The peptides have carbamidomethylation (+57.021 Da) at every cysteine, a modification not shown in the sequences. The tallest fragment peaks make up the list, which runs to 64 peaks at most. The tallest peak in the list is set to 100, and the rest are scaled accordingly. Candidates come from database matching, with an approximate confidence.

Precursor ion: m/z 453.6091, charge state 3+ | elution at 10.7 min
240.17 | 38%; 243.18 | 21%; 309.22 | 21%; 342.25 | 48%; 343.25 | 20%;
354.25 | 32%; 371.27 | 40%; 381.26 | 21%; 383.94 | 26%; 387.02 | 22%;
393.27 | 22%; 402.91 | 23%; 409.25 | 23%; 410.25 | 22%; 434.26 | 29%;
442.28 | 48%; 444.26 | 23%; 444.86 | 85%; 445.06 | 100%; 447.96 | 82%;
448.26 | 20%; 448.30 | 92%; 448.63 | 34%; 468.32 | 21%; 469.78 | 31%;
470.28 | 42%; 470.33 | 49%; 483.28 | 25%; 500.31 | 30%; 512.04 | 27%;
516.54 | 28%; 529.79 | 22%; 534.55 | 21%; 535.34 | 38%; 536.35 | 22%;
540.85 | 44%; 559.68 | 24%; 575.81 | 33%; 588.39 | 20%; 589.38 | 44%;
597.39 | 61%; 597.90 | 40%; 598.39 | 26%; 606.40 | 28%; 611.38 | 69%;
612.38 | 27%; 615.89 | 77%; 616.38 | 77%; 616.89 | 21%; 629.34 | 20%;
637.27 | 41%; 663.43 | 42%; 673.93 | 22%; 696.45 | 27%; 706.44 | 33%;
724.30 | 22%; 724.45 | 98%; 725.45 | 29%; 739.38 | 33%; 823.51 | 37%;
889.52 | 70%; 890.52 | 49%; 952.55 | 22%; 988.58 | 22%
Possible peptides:
1) KNKVPEKQKLF (99%)
Modifications: none; Formula: C63H107N17O16; Share of listed intensity explained: 28%; Bond coverage: 9 of 10; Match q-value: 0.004; Neutral mass: 1357.805 Da; Residues whose order the peaks leave open: P5-E6
Peak identities: precursor-H2O+++ at 447.96, y10++ at 615.89, y7 at 889.52, b10++ at 597.39, b4 at 470.33, y7 13C at 890.52, b9++ at 540.85, y5 at 663.43, b3 at 371.27, y4 at 535.34, b6 at 696.45, b8 at 952.55, y8 at 988.58, b2 at 243.18, b10-H2O++ at 588.39

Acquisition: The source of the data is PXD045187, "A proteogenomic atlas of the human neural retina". The sample comes from Homo sapiens. Conditions of this sample: material: neural retina; clinical group: healthy (no visual impairment). Protease for the digest: chymotrypsin. Data acquired on timsTOF Pro 2. The fragment scans are low resolution (about ±0.5 m/z).